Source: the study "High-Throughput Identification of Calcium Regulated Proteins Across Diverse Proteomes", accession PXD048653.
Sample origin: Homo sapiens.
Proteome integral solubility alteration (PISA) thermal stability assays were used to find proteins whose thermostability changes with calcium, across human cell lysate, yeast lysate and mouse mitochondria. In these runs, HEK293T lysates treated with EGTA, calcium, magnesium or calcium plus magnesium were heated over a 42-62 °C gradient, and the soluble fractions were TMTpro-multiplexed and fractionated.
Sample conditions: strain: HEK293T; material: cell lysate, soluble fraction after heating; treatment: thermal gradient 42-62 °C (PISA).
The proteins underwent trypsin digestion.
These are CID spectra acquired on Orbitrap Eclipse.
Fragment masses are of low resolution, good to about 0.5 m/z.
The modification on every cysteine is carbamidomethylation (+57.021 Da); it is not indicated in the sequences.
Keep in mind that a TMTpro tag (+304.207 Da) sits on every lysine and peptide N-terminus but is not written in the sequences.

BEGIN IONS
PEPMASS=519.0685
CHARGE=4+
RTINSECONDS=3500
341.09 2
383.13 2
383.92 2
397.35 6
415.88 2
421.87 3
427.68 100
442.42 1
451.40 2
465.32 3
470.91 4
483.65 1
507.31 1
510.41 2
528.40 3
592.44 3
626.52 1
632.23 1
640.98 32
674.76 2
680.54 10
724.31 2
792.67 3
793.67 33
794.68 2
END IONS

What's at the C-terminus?
Residue: lysine (K).

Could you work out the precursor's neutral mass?
The expression (m/z − 1.00728) × 4 evaluates to 2072.245 Da.

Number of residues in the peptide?
It contains 10 residues.

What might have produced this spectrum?
EVFIPQDGKK, confident

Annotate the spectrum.
427.68 = y6^3; 451.40 = y1; 470.91 = y3^2; 528.40 = y4^2; 592.44 = y5^2; 640.98 = y6^2; 680.54 = b3; 793.67 = b4; 794.68 = b4 M+1

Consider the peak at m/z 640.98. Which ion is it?
Ion: y6^2. m/z: 640.98. Corresponds to the last 6 residues (PQDGKK), charge 2+.

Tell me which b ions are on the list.
b3 and b4.